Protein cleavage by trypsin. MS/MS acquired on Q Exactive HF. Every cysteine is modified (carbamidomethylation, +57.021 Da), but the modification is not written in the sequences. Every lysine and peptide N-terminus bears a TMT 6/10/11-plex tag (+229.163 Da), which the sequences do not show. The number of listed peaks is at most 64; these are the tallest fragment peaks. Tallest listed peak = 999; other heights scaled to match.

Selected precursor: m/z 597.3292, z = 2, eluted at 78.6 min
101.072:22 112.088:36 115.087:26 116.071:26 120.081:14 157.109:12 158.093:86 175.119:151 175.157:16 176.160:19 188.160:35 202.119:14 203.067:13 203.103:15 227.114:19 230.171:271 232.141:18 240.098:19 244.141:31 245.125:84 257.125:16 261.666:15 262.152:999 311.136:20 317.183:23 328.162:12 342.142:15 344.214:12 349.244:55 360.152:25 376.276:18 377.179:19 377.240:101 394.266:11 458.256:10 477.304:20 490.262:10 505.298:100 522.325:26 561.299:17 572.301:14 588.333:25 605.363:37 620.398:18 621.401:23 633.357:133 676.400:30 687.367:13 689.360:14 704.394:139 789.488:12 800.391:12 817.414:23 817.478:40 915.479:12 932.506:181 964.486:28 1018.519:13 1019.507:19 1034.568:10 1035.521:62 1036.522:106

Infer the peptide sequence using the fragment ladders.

The precursor is at m/z 597.3292, its charge is 2+, and its neutral mass is 1192.644 Da.

y ladder as read from the C-terminus, with water plus a proton (19.018) as the base:
y1 175.119: +156.101 = R
y2 262.152: +87.033 = S
y3 377.179: +115.027 = D
y4 490.262: +113.083 = L/I
y5 561.299: +71.037 = A
y6 689.360: +128.061 = Q
y7 817.414: +128.054 = Q
Last y -> MH+ (whole peptide): 376.24 = F with the terminal +229.16

Take a proton (1.007) as the start and read the b series from the N-terminus:
b1 377.240: +376.233 = F with the terminal +229.16
b2 505.298: +128.058 = Q
b3 633.357: +128.059 = Q
b4 704.394: +71.037 = A
b5 817.478: +113.084 = L/I
b6 932.506: +115.028 = D
Step from the final b ion to the whole peptide (MH+ - H2O): 243.13 = tentatively R + S, order unknown

We match the spectrum to FQQAIDSR, calculated mass 1192.640 Da. The mass differences alone cannot distinguish L from I.

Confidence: near certain, 99%
Peaks accounted for: {"262.152": "y2", "230.171": "tag ion", "932.506": "b6", "175.119": "y1", "704.394": "b4", "633.357": "b3", "377.240": "b1", "505.298": "b2", "158.093": "y1-NH3", "245.125": "y2-NH3", "349.244": "a1", "817.478": "b5", "605.363": "a3", "112.088": "immonium R-NH3", "244.141": "y2-H2O", "676.400": "a4", "360.152": "y3-NH3", "817.414": "y7", "101.072": "immonium Q", "477.304": "a2", "377.179": "y3", "561.299": "y5", "257.125": "int(QQ)", "689.360": "y6", "120.081": "immonium F", "203.067": "int(DS)", "687.367": "b4-NH3", "915.479": "b6-NH3", "157.109": "y1-H2O", "800.391": "y7-NH3", "328.162": "int(QQA)", "789.488": "a5", "490.262": "y4"}